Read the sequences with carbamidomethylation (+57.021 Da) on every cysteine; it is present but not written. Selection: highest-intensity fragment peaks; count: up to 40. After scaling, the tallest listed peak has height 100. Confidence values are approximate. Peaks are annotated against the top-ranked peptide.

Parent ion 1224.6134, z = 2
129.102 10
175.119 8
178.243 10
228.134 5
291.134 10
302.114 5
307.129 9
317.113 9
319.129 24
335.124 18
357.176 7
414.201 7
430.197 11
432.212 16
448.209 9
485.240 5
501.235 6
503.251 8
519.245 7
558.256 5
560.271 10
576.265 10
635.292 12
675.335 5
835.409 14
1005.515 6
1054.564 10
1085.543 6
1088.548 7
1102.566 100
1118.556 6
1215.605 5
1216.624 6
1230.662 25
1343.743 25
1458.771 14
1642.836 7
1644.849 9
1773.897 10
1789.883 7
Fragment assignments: 175.119 [y1] | 635.292 [y6] | 835.409 [y8] | 1005.515 [y10] | 1102.566 [y11] | 1230.662 [y12] | 1343.743 [y13] | 1458.771 [y14] | 1644.849 [y15] | 1773.897 [y16] | 335.124 [b2] | 448.209 [b3] | 519.245 [b4] | 576.265 [b5] | 675.335 [b6] | 1085.543 [y11-NH3] | 317.113 [b2-H2O] | 430.197 [b3-H2O] | 501.235 [b4-H2O] | 558.256 [b5-H2O] | 307.129 [a2] | 1215.605 [precursor-H2O++] | 228.134 [int AGV] | 302.114 [int WD] | 357.176 [int AGVE]
Assignment: (ac)-EYLAGVEWDIKPGITVSMGGQR (80%)
Precursor neutral mass: 2447.212 Da

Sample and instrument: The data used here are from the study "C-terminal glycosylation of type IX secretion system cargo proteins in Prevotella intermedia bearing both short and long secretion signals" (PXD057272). The sample derives from Prevotella intermedia ATCC 25611 = DSM 20706. Experimental condition: strain: ATCC 25611; medium: brain-heart infusion and tryptic soy broth with hemin, vitamin K and cysteine; time: 24 h growth. Digested with trypsin. The instrument in this experiment was Orbitrap Fusion Lumos.